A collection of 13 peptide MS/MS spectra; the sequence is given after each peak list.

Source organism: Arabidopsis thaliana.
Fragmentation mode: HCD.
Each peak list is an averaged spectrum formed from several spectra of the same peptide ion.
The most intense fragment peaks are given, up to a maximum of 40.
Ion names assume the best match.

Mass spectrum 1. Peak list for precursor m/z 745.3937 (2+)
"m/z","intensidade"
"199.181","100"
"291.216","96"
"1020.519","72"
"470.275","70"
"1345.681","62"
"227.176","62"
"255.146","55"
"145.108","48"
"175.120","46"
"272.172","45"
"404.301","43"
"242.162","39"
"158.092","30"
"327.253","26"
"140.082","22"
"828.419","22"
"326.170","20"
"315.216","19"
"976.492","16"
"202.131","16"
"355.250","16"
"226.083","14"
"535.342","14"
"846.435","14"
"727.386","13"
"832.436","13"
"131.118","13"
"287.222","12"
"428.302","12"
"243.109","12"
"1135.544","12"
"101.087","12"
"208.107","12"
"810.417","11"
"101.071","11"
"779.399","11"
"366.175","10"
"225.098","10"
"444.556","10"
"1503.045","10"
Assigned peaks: 101.071 (imm(Q)) | 145.108 (whole tag) | 158.092 (y1-NH3) | 175.120 (y1) | 242.162 (b1) | 255.146 (y2-NH3) | 272.172 (y2) | 327.253 (a2) | 355.250 (b2) | 470.275 (b3) | 828.419 (b7-H2O) | 832.436 (y7) | 846.435 (b7) | 1020.519 (y9) | 1135.544 (y10)
Proposed peptides: {"(itraq4)-PLDSTSTMLQPR": "near certain, 99%"}
Theoretical neutral mass: 1488.7728 Da
From protein: ATP synthase subunit beta, chloroplastic (atpB, P19366)
Location: 367-378
Residues whose order the peaks leave open: S4-T5, S6-T7, M8-Q10

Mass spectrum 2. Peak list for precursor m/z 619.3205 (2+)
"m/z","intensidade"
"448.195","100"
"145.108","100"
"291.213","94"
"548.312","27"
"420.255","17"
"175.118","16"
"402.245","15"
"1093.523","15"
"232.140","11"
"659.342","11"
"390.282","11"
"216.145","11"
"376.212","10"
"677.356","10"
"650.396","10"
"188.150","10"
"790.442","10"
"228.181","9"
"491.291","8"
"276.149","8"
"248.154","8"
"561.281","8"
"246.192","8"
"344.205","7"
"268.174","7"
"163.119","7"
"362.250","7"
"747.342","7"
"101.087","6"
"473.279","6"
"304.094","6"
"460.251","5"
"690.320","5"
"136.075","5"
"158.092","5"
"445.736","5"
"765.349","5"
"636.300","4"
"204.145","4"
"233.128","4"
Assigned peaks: 145.108 (whole tag) | 248.154 (a1) | 276.149 (b1) | 291.213 (y1) | 402.245 (y2-H2O) | 420.255 (y2) | 448.195 (b3) | 473.279 (y3-H2O) | 491.291 (y3) | 548.312 (y4) | 561.281 (b4) | 659.342 (y5-H2O) | 677.356 (y5) | 690.320 (b5) | 747.342 (b6) | 790.442 (y6)
Proposed peptides: {"(itraq4)-MGDIEGAEK(itraq4)": "near certain, 99%"}
Theoretical neutral mass: 1236.6264 Da
From protein: Pentatricopeptide repeat-containing protein At1g02150 (At1g02150, Q8LPS6)
Location: 358-366
Residues whose order the peaks leave open: G2-D3

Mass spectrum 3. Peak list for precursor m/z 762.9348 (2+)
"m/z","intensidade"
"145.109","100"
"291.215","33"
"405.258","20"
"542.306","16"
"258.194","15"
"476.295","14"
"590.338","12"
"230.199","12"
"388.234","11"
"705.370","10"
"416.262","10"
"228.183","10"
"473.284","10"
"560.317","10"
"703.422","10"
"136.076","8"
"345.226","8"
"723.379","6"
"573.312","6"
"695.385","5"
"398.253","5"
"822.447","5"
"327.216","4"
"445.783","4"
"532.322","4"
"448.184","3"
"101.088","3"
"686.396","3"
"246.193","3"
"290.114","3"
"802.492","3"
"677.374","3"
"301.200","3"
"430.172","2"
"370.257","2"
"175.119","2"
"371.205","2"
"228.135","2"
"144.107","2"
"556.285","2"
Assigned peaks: 136.076 (imm(Y)) | 145.109 (whole tag) | 228.135 (int. LN) | 230.199 (a1) | 258.194 (b1) | 291.215 (y1) | 327.216 (b2-H2O) | 345.226 (b2) | 388.234 (y2-NH3) | 398.253 (b3-H2O) | 405.258 (y2) | 416.262 (b3) | 473.284 (b4) | 476.295 (y3) | 532.322 (a5) | 542.306 (b5-H2O) | 560.317 (b5) | 573.312 (y4-NH3) | 590.338 (y4) | 686.396 (y5-NH3) | 695.385 (a6) | 703.422 (y5) | 705.370 (b6-H2O) | 723.379 (b6) | 802.492 (y6) | 822.447 (b7)
Proposed peptides: {"(itraq4)-ISAGSYVLNANK(itraq4)": "near certain, 99%"}
Theoretical neutral mass: 1523.8551 Da
From protein: Elongation factor G, chloroplastic (CPEFG, Q9SI75)
Location: 422-433
Residues whose order the peaks leave open: none

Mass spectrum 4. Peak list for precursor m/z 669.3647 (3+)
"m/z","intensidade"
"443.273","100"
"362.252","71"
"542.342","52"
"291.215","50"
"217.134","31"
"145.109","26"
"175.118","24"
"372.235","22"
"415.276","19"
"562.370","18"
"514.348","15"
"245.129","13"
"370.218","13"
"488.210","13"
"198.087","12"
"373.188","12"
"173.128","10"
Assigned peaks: 145.109 (whole tag) | 217.134 (int. PF-CO) | 245.129 (int. PF) | 291.215 (y1) | 362.252 (y2) | 372.235 (b2) | 373.188 (int. PFQ) | 415.276 (a3) | 443.273 (b3) | 488.210 (int. PFQD) | 514.348 (a4) | 542.342 (b4) | 562.370 (y4)
Proposed peptides: {"(itraq4)-LNAVQSPFQDAESIAK(itraq4)": "very likely, 90%"}
Theoretical neutral mass: 2005.0724 Da
From protein: Protein PLASTID TRANSCRIPTIONALLY ACTIVE 16, chloroplastic (PTAC16, Q9STF2)
Location: 149-164
Residues whose order the peaks leave open: L1-N2, Q5-E12, S13-I14

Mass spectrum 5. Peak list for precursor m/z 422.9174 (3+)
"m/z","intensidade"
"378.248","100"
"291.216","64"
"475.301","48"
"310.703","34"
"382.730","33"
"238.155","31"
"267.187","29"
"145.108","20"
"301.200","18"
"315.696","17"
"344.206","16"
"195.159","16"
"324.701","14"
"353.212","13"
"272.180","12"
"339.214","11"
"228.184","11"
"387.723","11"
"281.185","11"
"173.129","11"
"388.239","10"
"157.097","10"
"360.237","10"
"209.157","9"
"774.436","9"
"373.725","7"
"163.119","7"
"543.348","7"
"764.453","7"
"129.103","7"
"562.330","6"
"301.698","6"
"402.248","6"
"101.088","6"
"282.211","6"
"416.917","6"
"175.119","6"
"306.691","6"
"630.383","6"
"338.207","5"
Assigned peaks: 145.108 (whole tag) | 209.157 (b1 2+) | 238.155 (y3 2+) | 272.180 (b3-H2O 2+) | 281.185 (b3 2+) | 291.216 (y1) | 315.696 (b4-H2O 2+) | 324.701 (b4 2+) | 344.206 (b5-H2O 2+) | 353.212 (b5 2+) | 360.237 (y2-H2O) | 378.248 (y2) | 387.723 (b6-H2O 2+) | 416.917 (p-H2O 3+) | 475.301 (y3) | 543.348 (b3-H2O) | 562.330 (y4) | 630.383 (b4-H2O) | 774.436 (b6-H2O)
Proposed peptides: {"(itraq4)-K(itraq4)GSSGSPSK(itraq4)": "near certain, 99%"}
Theoretical neutral mass: 1265.7305 Da
Residues whose order the peaks leave open: G2-S3

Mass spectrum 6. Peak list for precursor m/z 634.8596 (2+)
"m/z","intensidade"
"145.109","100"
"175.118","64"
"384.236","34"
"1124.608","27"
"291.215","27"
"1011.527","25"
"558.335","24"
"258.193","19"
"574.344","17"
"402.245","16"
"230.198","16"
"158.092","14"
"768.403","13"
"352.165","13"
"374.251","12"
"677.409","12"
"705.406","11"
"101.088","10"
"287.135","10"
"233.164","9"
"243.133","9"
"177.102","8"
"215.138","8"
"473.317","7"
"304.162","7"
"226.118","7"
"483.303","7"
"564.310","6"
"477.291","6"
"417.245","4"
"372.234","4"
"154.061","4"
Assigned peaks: 145.109 (whole tag) | 158.092 (y1-NH3) | 175.118 (y1) | 215.138 (int. LE-CO) | 230.198 (a1) | 243.133 (int. LE) | 258.193 (b1) | 287.135 (y2-NH3) | 304.162 (y2) | 352.165 (int. GFF) | 374.251 (a3) | 384.236 (b3-H2O) | 402.245 (b3) | 417.245 (y3) | 483.303 (b4-H2O) | 558.335 (b5) | 564.310 (y4) | 677.409 (a6) | 705.406 (b6) | 768.403 (y6) | 1011.527 (y9)
Proposed peptides: {"(itraq4)-LGSVGFFLER": "near certain, 99%"}
Theoretical neutral mass: 1267.7047 Da
From protein: Phosphoglucan, water dikinase, chloroplastic (GWD3, Q6ZY51)
Location: 1160-1169
Residues whose order the peaks leave open: G2-S3

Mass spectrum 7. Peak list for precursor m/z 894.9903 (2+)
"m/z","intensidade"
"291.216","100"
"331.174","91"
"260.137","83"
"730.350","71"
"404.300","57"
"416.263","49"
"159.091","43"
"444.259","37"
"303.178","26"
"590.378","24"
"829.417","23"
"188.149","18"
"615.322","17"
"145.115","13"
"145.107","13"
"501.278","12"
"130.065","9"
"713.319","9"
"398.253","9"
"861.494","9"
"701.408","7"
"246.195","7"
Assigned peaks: 145.107 (whole tag) | 159.091 (imm(W)) | 260.137 (b1) | 291.216 (y1) | 303.178 (a2) | 331.174 (b2) | 404.300 (y2) | 416.263 (a3) | 444.259 (b3) | 501.278 (b4) | 590.378 (y3) | 615.322 (b5) | 701.408 (y4-H2O) | 713.319 (b6-NH3) | 730.350 (b6) | 829.417 (b7) | 861.494 (y6)
Proposed peptides: {"(itraq4)-DALGNDVVAAEWLK(itraq4)": "near certain, 99%"}
Theoretical neutral mass: 1787.9661 Da
From protein: Cytochrome b6-f complex iron-sulfur subunit, chloroplastic (petC, Q9ZR03)
Location: 107-120
Residues whose order the peaks leave open: A9-E11

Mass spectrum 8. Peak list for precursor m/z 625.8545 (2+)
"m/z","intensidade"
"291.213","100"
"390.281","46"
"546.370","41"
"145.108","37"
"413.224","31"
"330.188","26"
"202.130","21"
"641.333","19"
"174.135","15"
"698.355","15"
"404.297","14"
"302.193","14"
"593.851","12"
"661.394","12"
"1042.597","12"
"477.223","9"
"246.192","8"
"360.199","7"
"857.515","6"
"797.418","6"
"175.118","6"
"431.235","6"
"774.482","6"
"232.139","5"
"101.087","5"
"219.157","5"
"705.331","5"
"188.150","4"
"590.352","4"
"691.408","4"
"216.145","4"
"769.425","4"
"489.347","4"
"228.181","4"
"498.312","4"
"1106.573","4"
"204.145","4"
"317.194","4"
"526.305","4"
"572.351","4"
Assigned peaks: 145.108 (whole tag) | 174.135 (a1) | 202.130 (b1) | 291.213 (y1) | 302.193 (a2) | 330.188 (b2) | 390.281 (y2) | 413.224 (b3-CH4SO) | 477.223 (b3) | 489.347 (y3) | 526.305 (b4-CH4SO) | 546.370 (y4) | 593.851 (p-CH4SO 2+) | 641.333 (b5-CH4SO) | 661.394 (y5) | 698.355 (b6-CH4SO) | 705.331 (b5) | 774.482 (y6) | 797.418 (b7-CH4SO) | 857.515 (y7-CH4SO)
Proposed peptides: {"(itraq4)-GQM(ox)LDGVVK(itraq4)": "near certain, 99%"}
Theoretical neutral mass: 1249.6944 Da
From protein: Polyprotein of EF-Ts, chloroplastic (PETs, Q9SZD6)
Location: 248-256
Residues whose order the peaks leave open: none

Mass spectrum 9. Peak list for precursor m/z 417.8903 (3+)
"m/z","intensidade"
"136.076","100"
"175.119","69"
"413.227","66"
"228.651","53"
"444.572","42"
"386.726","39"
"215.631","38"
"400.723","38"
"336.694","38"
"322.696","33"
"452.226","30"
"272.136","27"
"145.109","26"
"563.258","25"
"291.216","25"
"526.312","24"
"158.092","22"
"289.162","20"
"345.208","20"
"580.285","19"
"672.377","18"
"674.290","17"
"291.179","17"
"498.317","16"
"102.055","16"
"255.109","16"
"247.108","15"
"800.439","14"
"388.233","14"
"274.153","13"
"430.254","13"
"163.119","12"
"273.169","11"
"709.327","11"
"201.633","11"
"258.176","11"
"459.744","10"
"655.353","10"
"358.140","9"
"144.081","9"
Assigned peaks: 102.055 (imm(E)) | 136.076 (imm(Y)) | 145.109 (whole tag) | 158.092 (y1-NH3) | 175.119 (y1) | 215.631 (b2 2+) | 272.136 (y2-NH3) | 274.153 (b1) | 289.162 (y2) | 336.694 (b4 2+) | 400.723 (b5 2+) | 413.227 (b2-NH3) | 430.254 (b2) | 452.226 (y3) | 526.312 (b3-NH3) | 563.258 (y4-NH3) | 580.285 (y4) | 655.353 (b4-NH3) | 672.377 (b4) | 709.327 (y5) | 800.439 (b5)
Proposed peptides: {"(itraq4)-ERIEQYNR": "near certain, 99%"}
Theoretical neutral mass: 1250.6489 Da
From protein: ATP synthase subunit alpha, chloroplastic (atpA, P56757)
Location: 15-22
Residues whose order the peaks leave open: none

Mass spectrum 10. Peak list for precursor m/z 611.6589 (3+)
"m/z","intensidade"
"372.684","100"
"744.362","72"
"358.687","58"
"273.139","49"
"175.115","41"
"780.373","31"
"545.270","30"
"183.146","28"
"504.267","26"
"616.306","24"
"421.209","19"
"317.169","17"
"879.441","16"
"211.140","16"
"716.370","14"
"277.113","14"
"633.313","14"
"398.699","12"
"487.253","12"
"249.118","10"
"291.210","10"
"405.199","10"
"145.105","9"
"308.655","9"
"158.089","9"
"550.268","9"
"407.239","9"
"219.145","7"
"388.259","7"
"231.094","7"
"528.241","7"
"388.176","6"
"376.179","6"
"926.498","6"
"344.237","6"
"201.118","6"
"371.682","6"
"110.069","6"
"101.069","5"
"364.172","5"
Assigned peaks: 101.069 (imm(Q)) | 145.105 (whole tag) | 158.089 (y1-NH3) | 175.115 (y1) | 183.146 (int. PL-CO) | 201.118 (int. VT) | 211.140 (int. PL) | 231.094 (int. TE) | 249.118 (int. FE-CO) | 273.139 (b3 2+) | 277.113 (int. FE) | 308.655 (b4 2+) | 364.172 (b5-NH3 2+) | 372.684 (b5 2+) | 376.179 (int. VFE) | 388.176 (y3-NH3) | 405.199 (y3) | 421.209 (b6 2+) | 504.267 (y4) | 528.241 (b3-NH3) | 545.270 (b3) | 616.306 (b4) | 633.313 (y5) | 716.370 (a5) | 744.362 (b5) | 780.373 (y6) | 879.441 (y7)
Proposed peptides: {"(itraq4)-REDAQPLVFEVTER": "near certain, 99%"}
Theoretical neutral mass: 1831.9550 Da
From protein: Protein TIC 55, chloroplastic (TIC55, Q9SK50)
Location: 256-269
Residues whose order the peaks leave open: R1-D3, T12-E13

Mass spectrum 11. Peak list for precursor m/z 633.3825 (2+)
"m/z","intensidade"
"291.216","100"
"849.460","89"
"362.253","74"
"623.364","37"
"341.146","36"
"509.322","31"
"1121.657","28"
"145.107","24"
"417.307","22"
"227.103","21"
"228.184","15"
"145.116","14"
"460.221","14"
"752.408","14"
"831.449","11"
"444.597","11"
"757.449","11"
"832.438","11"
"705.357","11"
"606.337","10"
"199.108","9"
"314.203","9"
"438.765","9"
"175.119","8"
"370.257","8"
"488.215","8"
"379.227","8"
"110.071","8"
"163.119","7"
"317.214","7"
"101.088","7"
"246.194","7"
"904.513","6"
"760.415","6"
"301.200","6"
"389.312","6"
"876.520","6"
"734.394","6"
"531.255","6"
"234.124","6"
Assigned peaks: 145.107 (whole tag) | 199.108 (int. PE-CO) | 227.103 (int. PE) | 291.216 (y1) | 341.146 (int. PEN) | 362.253 (y2) | 379.227 (b4 2+) | 389.312 (a1) | 417.307 (b1) | 488.215 (int. PENF) | 509.322 (y3) | 606.337 (y4-NH3) | 623.364 (y4) | 734.394 (y5-H2O) | 752.408 (y5) | 757.449 (b4) | 831.449 (y6-H2O) | 832.438 (y6-NH3) | 849.460 (y6) | 876.520 (a5) | 904.513 (b5)
Proposed peptides: {"(itraq4)-K(itraq4)PENFAK(itraq4)": "near certain, 99%"}
Theoretical neutral mass: 1264.7505 Da
From protein: Chlorophyll a-b binding protein CP26, chloroplastic (LHCB5, Q9XF89)
Location: 103-109
Residues whose order the peaks leave open: none

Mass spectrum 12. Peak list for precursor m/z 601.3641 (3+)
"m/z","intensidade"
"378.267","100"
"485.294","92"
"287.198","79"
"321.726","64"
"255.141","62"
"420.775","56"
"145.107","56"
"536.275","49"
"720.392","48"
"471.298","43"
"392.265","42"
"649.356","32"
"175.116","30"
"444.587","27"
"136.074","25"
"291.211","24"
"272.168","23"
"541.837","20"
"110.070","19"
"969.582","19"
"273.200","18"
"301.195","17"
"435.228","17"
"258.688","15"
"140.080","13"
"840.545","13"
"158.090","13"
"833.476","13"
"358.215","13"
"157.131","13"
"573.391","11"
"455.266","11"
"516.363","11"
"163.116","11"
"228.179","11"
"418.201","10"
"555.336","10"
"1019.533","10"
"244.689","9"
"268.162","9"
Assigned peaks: 136.074 (imm(Y)) | 145.107 (whole tag) | 158.090 (y1-NH3) | 175.116 (y1) | 255.141 (y2-NH3) | 258.688 (b2 2+) | 268.162 (int. GPL) | 272.168 (y2) | 287.198 (b3 2+) | 392.265 (b5 2+) | 418.201 (y3-NH3) | 420.775 (b6 2+) | 435.228 (y3) | 485.294 (b7 2+) | 516.363 (b2) | 536.275 (y4) | 541.837 (b8 2+) | 573.391 (b3) | 649.356 (y5) | 720.392 (y6) | 833.476 (y7) | 840.545 (b6) | 969.582 (b7) | 1019.533 (y9)
Proposed peptides: {"(itraq4)-VK(itraq4)GPLGELALTYPR": "near certain, 99%"}
Theoretical neutral mass: 1801.0705 Da
From protein: Large ribosomal subunit protein uL6c (RPL6, O23049)
Location: 68-81
Residues whose order the peaks leave open: V1-K2, P4-L5

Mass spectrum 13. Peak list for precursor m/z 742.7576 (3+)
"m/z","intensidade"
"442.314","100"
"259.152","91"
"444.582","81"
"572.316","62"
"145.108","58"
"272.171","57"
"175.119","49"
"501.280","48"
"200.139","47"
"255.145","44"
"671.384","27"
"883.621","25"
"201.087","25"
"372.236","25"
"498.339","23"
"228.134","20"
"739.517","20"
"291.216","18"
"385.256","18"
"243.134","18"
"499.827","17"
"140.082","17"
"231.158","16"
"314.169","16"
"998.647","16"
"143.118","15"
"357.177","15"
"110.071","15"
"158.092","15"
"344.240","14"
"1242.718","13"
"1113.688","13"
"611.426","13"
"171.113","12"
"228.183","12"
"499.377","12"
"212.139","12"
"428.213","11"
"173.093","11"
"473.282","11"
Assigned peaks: 143.118 (int. AV-CO) | 145.108 (whole tag) | 158.092 (y1-NH3) | 171.113 (int. AV) | 173.093 (int. EA-CO) | 175.119 (y1) | 201.087 (int. EA) | 231.158 (a1) | 243.134 (int. IE) | 255.145 (y2-NH3) | 259.152 (b1) | 272.171 (y2) | 314.169 (int. IEA) | 344.240 (a2) | 372.236 (b2) | 385.256 (y3) | 442.314 (y6 2+) | 473.282 (a3) | 498.339 (y4) | 499.377 (int. K(itraq4)II) | 499.827 (y7 2+) | 501.280 (b3) | 572.316 (b4) | 611.426 (y5) | 671.384 (b5) | 883.621 (y6) | 998.647 (y7) | 1242.718 (y9)
Proposed peptides: {"(itraq4)-NIEAVAEIEDDK(itraq4)IIIPR": "near certain, 99%"}
Theoretical neutral mass: 2225.2511 Da
From protein: Protein TRIGALACTOSYLDIACYLGLYCEROL 2, chloroplastic (TGD2, Q9LTR2)
Location: 166-182
Residues whose order the peaks leave open: A6-I8, E9-D10